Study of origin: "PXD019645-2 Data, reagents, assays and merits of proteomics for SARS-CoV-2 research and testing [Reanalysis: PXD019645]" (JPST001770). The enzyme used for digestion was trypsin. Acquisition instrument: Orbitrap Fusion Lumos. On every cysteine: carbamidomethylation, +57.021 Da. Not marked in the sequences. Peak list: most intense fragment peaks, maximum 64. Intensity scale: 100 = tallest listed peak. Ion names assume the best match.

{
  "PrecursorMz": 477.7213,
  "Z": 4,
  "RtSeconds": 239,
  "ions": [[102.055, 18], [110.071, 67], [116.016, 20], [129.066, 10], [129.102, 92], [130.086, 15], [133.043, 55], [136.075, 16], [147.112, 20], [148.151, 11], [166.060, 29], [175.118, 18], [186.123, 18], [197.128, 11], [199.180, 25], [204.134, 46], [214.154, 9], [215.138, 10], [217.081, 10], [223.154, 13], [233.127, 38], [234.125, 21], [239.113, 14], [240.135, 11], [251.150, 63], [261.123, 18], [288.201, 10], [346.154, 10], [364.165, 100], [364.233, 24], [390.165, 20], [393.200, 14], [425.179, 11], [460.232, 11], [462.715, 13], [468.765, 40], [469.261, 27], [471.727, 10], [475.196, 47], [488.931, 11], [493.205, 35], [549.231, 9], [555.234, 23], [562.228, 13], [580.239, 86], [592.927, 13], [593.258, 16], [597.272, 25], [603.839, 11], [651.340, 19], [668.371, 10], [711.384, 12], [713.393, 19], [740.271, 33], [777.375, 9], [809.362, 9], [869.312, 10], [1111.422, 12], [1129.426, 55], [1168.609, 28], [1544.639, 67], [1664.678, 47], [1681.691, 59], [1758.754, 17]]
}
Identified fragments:
- 102.055: Imm-E
- 110.071: Imm-H
- 129.102: y1-H2O
- 130.086: y1-NH3
- 133.043: Imm-C(cam)
- 136.075: Imm-Y
- 147.112: y1
- 186.123: y2-H2O
- 199.180: a2
- 204.134: y2
- 217.081: int SE
- 223.154: int IH-CO
- 233.127: int PY-CO
- 239.113: int HT
- 251.150: int IH
- 261.123: int PY
- 346.154: y3-H2O
- 364.165: y3
- 364.233: b3
- 390.165: int PYE
- 425.179: int HTGE
- 475.196: y4-H2O
- 493.205: y4
- 562.228: y5-H2O
- 580.239: y5
- 651.340: b6
- 740.271: y6
- 869.312: y7
- 1111.422: y9-H2O
- 1129.426: y9
- 1168.609: b10
- 1544.639: y13
- 1664.678: y14-NH3
- 1681.691: y14
Proposed sequence: IIHTGEKPYECSECGK (very strong)
Formula: C80H126N22O28S2; Share of listed intensity explained: 72%; Backbone bonds with an ion: 11 of 15; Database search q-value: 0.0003; Stretches of unproven order: T4-E6, P8-Y9